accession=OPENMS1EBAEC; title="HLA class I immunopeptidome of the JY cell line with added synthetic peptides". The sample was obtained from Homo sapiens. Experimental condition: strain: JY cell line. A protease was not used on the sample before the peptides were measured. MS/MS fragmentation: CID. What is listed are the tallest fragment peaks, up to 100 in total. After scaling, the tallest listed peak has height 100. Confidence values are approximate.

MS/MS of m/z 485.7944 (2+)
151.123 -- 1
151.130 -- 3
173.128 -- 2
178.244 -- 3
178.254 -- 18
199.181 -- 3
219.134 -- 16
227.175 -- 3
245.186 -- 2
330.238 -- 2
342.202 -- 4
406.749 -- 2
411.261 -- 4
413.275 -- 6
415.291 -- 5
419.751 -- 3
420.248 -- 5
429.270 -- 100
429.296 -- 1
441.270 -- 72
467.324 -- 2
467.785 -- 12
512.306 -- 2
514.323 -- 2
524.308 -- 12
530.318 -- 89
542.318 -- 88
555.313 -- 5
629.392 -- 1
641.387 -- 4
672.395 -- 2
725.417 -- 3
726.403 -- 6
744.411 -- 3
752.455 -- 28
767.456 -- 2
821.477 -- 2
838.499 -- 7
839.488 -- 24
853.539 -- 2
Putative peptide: LLDVTPLSL
Posterior probability: 0.99
Formula: C45H79N9O14
Mass error: -0.4 ppm
Intensity explained: 84%
Backbone bonds with an ion: 6 of 8
Residues the ladder does not order: P6-L7
Peak assignments: 429.27 y4 | 530.32 y5 | 542.32 b5 | 441.27 b4 | 752.46 b7 | 839.49 b8 | 219.13 y2 | 524.31 b5-H2O | 413.28 a4 | 726.40 y7-H2O | 411.26 y4-H2O | 342.20 b3 | 199.18 a2 | 227.18 b2 | 744.41 y7 | 512.31 y5-H2O | 821.48 b8-H2O | 514.32 a5 | 629.39 y6
Another precursor seems to contribute: ALIEGAGILL, charge 2, m/z 485.30; its peaks: 245.19 y2 | 415.29 y4 | 555.31 b6 | 672.40 y7 | 725.42 b8 | 838.50 b9